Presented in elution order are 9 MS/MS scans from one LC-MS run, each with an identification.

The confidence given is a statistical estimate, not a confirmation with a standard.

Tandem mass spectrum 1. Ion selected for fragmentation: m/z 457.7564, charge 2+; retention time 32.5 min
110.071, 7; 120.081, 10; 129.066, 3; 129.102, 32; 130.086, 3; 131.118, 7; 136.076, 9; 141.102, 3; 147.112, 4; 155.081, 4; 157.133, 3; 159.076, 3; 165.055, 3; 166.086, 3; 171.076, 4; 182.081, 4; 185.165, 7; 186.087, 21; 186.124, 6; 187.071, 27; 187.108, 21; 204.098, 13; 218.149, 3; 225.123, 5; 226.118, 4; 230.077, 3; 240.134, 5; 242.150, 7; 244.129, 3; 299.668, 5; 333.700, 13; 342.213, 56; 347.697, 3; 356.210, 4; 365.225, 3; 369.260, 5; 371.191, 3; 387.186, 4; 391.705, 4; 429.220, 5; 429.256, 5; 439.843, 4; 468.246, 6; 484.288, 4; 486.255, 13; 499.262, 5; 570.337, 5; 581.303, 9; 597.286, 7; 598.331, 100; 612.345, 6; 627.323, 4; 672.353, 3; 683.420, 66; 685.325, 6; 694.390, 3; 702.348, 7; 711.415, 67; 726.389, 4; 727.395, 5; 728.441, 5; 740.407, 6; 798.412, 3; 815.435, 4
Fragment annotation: 185.165 (a2) | 186.087 (y2-H2O) | 187.071 (y2-NH3) | 204.098 (y2) | 299.668 (b5++) | 347.697 (b6-NH3++) | 356.210 (b6++) | 369.260 (b3) | 484.288 (b4) | 499.262 (int. LRDN) | 570.337 (a5) | 581.303 (b5-NH3) | 598.331 (b5) | 683.420 (a6) | 685.325 (y6-NH3) | 694.390 (b6-NH3) | 702.348 (y6) | 711.415 (b6) | 798.412 (y7-NH3) | 815.435 (y7)
Possible identities:
  VLRDNIQG: high
Bonds covered: 6 of 7; Source protein: Histone H4 (H4C1, P62805); Protein positions: 22-29; Taxon: Homo sapiens; Neutral mass: 913.498 Da

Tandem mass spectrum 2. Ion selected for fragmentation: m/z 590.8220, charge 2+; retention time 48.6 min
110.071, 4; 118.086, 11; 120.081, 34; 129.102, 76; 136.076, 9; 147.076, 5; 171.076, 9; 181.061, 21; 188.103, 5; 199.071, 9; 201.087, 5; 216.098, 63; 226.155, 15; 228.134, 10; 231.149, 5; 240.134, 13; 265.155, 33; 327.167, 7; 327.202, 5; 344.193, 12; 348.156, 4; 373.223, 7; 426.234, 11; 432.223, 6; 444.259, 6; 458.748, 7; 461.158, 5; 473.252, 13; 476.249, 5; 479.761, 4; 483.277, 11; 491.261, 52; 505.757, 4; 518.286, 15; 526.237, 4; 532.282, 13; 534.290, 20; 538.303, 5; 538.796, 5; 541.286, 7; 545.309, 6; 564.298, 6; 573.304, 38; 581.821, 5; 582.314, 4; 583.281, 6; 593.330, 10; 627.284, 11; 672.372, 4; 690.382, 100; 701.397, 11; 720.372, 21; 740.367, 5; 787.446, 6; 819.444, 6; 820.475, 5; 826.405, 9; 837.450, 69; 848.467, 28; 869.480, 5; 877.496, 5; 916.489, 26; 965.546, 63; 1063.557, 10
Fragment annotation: 118.086 (y1) | 120.081 (imm(F)) | 188.103 (a2) | 199.071 (b2-NH3) | 201.087 (int. AE) | 216.098 (b2) | 226.155 (int. PK) | 265.155 (y2) | 327.167 (b3-NH3) | 344.193 (b3) | 348.156 (int. AEF) | 373.223 (int. KFP) | 426.234 (int. PKAE) | 444.259 (int. FPKA) | 458.748 (b8++) | 473.252 (b4-H2O) | 476.249 (int. KAEF) | 483.277 (y8++) | 491.261 (b4) | 532.282 (b9++) | 538.303 (y9-H2O++) | 538.796 (y9-NH3++) | 573.304 (int. PKAEF) | 581.821 (precursor-H2O++) | 582.314 (precursor-NH3++) | 593.330 (y5) | 672.372 (y6-H2O) | 690.382 (y6) | 787.446 (b7) | 819.444 (y7-H2O) | 837.450 (y7) | 916.489 (b8) | 965.546 (y8) | 1063.557 (b9)
Possible identities:
  SQKFPKAEFV: very high
Bonds covered: 7 of 9; Source protein: Albumin (ALB, P02769); Protein positions: 243-252; Taxon: Bos taurus; Neutral mass: 1179.629 Da

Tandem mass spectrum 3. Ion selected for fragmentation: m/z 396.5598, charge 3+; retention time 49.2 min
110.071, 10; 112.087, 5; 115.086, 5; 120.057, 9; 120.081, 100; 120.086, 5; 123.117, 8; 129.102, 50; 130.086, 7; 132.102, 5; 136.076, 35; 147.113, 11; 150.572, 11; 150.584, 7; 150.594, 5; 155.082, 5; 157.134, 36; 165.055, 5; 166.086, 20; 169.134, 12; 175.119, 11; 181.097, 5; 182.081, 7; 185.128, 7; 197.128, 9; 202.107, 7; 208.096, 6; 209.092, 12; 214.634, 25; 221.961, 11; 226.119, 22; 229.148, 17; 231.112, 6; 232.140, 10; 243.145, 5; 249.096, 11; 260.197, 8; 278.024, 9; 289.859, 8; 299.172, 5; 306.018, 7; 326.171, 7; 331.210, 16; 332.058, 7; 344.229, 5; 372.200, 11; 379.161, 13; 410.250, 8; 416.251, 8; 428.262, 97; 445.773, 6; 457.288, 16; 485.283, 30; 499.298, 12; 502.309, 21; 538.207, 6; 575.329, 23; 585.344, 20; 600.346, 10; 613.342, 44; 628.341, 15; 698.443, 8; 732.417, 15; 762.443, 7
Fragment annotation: 112.087 (imm(R-NH3)) | 120.081 (imm(F)) | 175.119 (y1) | 214.634 (y4++) | 232.140 (y2) | 243.145 (b5++) | 299.172 (int. GLQ) | 331.210 (y3) | 372.200 (b4) | 410.250 (y4-H2O) | 428.262 (y4) | 457.288 (a5) | 485.283 (b5) | 575.329 (y5) | 585.344 (a6) | 613.342 (b6)
Possible identities:
  SRAGLQFPVGR: very high
Bonds covered: 7 of 10; Neutral mass: 1186.658 Da

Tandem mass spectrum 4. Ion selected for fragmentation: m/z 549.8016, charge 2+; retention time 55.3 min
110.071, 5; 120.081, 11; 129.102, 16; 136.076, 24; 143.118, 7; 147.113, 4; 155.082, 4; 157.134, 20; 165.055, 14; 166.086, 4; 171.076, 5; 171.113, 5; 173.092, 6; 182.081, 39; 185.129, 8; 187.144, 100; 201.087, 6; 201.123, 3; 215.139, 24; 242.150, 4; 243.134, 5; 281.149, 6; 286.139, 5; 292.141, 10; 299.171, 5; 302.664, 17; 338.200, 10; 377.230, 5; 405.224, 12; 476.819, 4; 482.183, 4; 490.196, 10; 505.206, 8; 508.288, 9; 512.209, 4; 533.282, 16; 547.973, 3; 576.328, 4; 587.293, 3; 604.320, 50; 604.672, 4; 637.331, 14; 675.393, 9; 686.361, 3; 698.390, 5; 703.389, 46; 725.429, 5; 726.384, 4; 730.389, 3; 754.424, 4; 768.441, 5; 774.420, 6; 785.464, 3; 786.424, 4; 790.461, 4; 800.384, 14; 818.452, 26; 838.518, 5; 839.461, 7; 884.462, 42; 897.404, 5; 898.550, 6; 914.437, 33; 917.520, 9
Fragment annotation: 110.071 (imm(H)) | 136.076 (imm(Y)) | 182.081 (y1) | 187.144 (a2) | 215.139 (b2) | 281.149 (y2) | 292.141 (int. PGH) | 299.171 (int. QAV) | 405.224 (int. LPGH) | 533.282 (int. PGHIQ) | 604.320 (int. PGHIQA) | 730.389 (y6) | 790.461 (a8) | 818.452 (b8) | 884.462 (y8) | 917.520 (b9)
Possible identities:
  TLPGHIQAVY: high
Bonds covered: 4 of 9; Source protein: AP-3 complex subunit delta-1 (AP3D1, O14617); Protein positions: 513-522; Taxon: Homo sapiens; Neutral mass: 1097.589 Da

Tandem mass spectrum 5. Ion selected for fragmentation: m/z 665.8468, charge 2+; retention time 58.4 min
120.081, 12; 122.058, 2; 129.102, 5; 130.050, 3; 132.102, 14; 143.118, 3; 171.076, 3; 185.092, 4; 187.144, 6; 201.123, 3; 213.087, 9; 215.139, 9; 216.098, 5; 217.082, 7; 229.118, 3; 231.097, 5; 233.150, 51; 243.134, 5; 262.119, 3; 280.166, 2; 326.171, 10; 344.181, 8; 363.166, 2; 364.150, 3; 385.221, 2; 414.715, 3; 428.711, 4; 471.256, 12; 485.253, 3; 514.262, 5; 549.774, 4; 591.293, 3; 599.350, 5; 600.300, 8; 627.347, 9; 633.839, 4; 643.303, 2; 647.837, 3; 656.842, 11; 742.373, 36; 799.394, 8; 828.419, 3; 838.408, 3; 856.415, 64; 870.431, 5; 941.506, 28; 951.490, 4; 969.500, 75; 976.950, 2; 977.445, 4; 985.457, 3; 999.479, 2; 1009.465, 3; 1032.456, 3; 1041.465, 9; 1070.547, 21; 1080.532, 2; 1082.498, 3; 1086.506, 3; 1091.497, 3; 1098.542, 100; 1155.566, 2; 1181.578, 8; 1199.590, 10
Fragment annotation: 132.102 (y1) | 201.123 (a2) | 213.087 (int. ET-H2O) | 215.139 (y2-H2O) | 229.118 (b2) | 231.097 (int. ET) | 233.150 (y2) | 243.134 (int. EI) | 344.181 (y3-H2O) | 385.221 (b3) | 428.711 (b8++) | 485.253 (b9++) | 514.262 (b4) | 549.774 (b10++) | 591.293 (b11-H2O++) | 599.350 (a5) | 600.300 (b11++) | 627.347 (b5) | 656.842 (precursor-H2O++) | 742.373 (b6) | 799.394 (b7) | 828.419 (a8) | 838.408 (b8-H2O) | 856.415 (b8) | 941.506 (a9) | 951.490 (b9-H2O) | 969.500 (b9) | 1070.547 (a10) | 1080.532 (b10-H2O) | 1098.542 (b10) | 1181.578 (b11-H2O) | 1199.590 (b11)
Possible identities:
  VEREIDGGLETL: very high
Bonds covered: 10 of 11; Source protein: Electron transfer flavoprotein subunit beta (ETFB, P38117); Protein positions: 162-173; Taxon: Homo sapiens; Neutral mass: 1329.679 Da

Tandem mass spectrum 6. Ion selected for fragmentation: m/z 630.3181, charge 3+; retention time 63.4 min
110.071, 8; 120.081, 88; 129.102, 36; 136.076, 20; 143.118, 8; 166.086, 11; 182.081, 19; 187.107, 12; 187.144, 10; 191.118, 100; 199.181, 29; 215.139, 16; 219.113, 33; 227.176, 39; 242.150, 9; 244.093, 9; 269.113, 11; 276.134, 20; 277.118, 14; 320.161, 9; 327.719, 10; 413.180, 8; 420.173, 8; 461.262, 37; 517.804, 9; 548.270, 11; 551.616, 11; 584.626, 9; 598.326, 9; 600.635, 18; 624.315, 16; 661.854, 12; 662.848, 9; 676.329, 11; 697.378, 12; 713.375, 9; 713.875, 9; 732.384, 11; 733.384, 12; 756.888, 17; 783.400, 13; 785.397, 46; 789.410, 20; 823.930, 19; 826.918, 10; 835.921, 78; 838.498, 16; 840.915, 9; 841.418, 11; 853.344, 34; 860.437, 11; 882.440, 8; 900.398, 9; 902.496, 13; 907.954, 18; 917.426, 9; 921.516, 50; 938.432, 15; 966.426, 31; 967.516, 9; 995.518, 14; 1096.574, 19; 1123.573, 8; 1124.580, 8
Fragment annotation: 110.071 (imm(H)) | 120.081 (imm(F)) | 191.118 (a2) | 199.181 (int. LI-CO) | 219.113 (b2) | 227.176 (int. LI) | 242.150 (int. IQ) | 244.093 (int. AGD) | 320.161 (b3) | 420.173 (y5) | 548.270 (y6) | 598.326 (y12++) | 624.315 (precursor-H2O+++) | 662.848 (y13++) | 676.329 (y7) | 713.375 (y14++) | 713.875 (y14++ M+1) | 756.888 (y15++) | 785.397 (y16++) | 789.410 (y8) | 826.918 (y17-H2O++) | 835.921 (y17++) | 902.496 (y9) | 1096.574 (y11)
Possible identities:
  AFTGSTEVGHLIQKAAGDS: very high
Bonds covered: 12 of 18; Source protein: Aldehyde dehydrogenase X, mitochondrial (ALDH1B1, P30837); Protein positions: 259-277; Taxon: Homo sapiens; Neutral mass: 1887.932 Da

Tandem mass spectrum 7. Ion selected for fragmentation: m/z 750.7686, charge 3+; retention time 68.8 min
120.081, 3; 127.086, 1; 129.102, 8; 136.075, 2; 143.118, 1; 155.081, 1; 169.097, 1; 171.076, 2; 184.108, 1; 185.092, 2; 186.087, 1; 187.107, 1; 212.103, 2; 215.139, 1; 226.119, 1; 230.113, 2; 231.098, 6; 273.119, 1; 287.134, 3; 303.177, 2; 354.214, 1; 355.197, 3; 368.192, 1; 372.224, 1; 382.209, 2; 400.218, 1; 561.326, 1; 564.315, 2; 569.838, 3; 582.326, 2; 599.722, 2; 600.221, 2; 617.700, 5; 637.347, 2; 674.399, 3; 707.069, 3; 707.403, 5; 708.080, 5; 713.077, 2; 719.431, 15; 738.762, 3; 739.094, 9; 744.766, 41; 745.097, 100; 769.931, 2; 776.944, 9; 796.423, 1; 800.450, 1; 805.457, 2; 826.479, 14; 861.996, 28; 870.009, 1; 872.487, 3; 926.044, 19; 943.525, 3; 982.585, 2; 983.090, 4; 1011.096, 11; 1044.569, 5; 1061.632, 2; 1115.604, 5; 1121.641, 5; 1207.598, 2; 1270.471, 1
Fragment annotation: 186.087 (int. GQ) | 212.103 (b2-H2O) | 230.113 (b2) | 287.134 (b3) | 372.224 (a4) | 382.209 (b4-H2O) | 400.218 (b4) | 561.326 (y10-NH3++) | 569.838 (y10++) | 582.326 (b6-NH3) | 674.399 (y19+++) | 708.080 (y20+++) | 719.431 (y13++) | 744.766 (precursor-H2O+++) | 745.097 (precursor-NH3+++) | 776.944 (y14++) | 796.423 (b8-NH3) | 826.479 (y15++) | 861.996 (y16++) | 926.044 (y17++) | 982.585 (y18++) | 983.090 (y18++ M+1) | 1011.096 (y19++) | 1121.641 (y10-NH3)
Possible identities:
  QTGIKAVDSLVPIGRGQRELI: high
Bonds covered: 9 of 20; Source protein: ATP synthase F(1) complex subunit alpha, mitochondrial (ATP5F1A, P25705); Protein positions: 190-210; Taxon: Homo sapiens; Neutral mass: 2249.284 Da

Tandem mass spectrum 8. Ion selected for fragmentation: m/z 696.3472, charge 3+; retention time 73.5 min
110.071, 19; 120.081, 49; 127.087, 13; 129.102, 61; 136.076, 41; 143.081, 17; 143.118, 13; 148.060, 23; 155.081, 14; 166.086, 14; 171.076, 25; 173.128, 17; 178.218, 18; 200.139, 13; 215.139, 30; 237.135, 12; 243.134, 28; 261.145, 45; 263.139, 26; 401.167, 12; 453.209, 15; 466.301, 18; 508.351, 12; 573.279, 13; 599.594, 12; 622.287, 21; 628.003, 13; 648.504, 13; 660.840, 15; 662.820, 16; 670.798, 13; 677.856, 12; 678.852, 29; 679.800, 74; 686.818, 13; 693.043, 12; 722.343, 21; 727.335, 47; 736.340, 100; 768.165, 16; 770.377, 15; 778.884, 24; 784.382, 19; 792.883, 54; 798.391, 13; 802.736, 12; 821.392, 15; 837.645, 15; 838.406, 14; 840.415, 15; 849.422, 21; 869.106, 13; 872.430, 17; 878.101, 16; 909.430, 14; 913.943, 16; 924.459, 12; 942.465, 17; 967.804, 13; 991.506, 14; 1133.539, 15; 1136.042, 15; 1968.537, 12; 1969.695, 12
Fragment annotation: 110.071 (imm(H)) | 148.060 (y1) | 237.135 (b2) | 243.134 (y2-H2O) | 261.145 (y2) | 401.167 (int. GDDL) | 622.287 (b11++) | 670.798 (b12-H2O++) | 679.800 (b12++) | 727.335 (b13-H2O++) | 736.340 (b13++) | 792.883 (b14++) | 840.415 (b15-H2O++) | 849.422 (b15++) | 913.943 (b16++) | 924.459 (b8-H2O) | 942.465 (b8)
Possible identities:
  HVTKDM[Oxidation]TLEGDDLILEIE: very high
Bonds covered: 9 of 17; Source protein: Pyruvate carboxylase, mitochondrial (PC, P11498); Protein positions: 1161-1178; Taxon: Homo sapiens; Neutral mass: 2086.020 Da

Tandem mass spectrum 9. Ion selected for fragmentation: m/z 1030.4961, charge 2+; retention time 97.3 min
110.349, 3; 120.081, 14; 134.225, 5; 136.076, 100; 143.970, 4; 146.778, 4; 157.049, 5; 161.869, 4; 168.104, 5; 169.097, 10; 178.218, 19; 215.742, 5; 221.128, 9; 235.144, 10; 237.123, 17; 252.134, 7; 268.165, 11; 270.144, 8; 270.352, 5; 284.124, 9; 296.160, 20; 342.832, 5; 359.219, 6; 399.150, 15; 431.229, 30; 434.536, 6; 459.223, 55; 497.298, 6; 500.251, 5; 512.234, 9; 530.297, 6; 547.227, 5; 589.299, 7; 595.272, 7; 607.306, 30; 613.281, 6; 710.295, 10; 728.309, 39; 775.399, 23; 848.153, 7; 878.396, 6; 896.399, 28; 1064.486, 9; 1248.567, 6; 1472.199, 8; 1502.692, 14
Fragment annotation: 120.081 (imm(F)) | 136.076 (imm(Y)) | 169.097 (int. PA) | 237.123 (y2) | 252.134 (int. PAT-H2O) | 268.165 (a3) | 270.144 (int. PAT) | 284.124 (int. PAD) | 296.160 (b3) | 399.150 (int. PADD) | 431.229 (a4) | 459.223 (b4) | 512.234 (int. PADDL) | 589.299 (y6-H2O) | 607.306 (y6) | 613.281 (int. PADDLT) | 775.399 (y8) | 1502.692 (y15)
Possible identities:
  [Gln->pyro-Glu]-QAIYVPADDLTDPAPATTFA: high
Bonds covered: 6 of 19; Source protein: ATP synthase F(1) complex subunit beta, mitochondrial (ATP5F1B, P06576); Protein positions: 358-377; Taxon: Homo sapiens; Neutral mass: 2058.978 Da

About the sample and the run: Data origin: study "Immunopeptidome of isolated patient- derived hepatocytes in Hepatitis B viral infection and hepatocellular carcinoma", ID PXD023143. The biological material was derived from Homo sapiens. Sample details: extract: HLA-I bound peptides (immunoprecipitation). Take into account that no protease digestion was applied to these peptides. Instrument = Orbitrap Fusion Lumos; fragmentation = HCD.